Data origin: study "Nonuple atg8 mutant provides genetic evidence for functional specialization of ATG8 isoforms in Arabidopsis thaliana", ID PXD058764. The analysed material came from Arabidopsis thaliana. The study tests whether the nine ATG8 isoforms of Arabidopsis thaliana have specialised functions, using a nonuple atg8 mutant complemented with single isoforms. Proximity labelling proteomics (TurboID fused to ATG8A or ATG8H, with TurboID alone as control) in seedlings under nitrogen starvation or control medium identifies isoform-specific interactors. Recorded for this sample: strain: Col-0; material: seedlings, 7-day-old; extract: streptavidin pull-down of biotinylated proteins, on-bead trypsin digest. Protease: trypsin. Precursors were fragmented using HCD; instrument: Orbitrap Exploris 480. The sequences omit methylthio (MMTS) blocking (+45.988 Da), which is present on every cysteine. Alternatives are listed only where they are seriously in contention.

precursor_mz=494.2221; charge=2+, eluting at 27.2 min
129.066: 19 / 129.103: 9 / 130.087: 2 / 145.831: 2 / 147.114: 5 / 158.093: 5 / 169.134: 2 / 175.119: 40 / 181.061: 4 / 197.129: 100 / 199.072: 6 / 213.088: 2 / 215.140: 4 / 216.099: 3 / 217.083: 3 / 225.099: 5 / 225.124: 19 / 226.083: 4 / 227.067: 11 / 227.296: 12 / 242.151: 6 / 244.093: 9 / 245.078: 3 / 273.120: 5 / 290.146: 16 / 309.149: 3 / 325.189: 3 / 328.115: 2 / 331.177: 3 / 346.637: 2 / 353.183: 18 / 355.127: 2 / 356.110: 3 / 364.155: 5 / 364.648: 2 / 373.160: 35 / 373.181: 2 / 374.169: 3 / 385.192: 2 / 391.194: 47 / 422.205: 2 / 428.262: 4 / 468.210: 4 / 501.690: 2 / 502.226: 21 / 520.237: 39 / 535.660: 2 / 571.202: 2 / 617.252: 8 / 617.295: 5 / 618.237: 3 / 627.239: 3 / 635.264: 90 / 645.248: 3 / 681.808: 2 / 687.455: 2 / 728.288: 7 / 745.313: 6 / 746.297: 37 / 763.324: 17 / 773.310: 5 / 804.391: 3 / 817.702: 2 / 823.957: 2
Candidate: [-18.0106]-EIQDETDR
Assignment confidence: medium, 75%
Other candidates: -
Matched peaks: a2 at 197.129; y5 at 635.264; y3 at 391.194; y1 at 175.119; y4 at 520.237; y6-NH3 at 746.297; y6-H2O 2+ at 373.160; y4-H2O at 502.226; b2 at 225.124; b3 at 353.183; y6 at 763.324; y2 at 290.146; internal DE-H2O at 227.067; internal QD at 244.093; y5-H2O at 617.252; y6-H2O at 745.313; internal TD-H2O at 199.072; internal IQ at 242.151; y2-NH3 at 273.120; y1-NH3 at 158.093; b4 at 468.210; y3-NH3 at 374.169; internal DE at 245.078; y5-NH3 at 618.237; internal QD-CO at 216.099; internal TD at 217.083; a3 at 325.189; y3-H2O at 373.181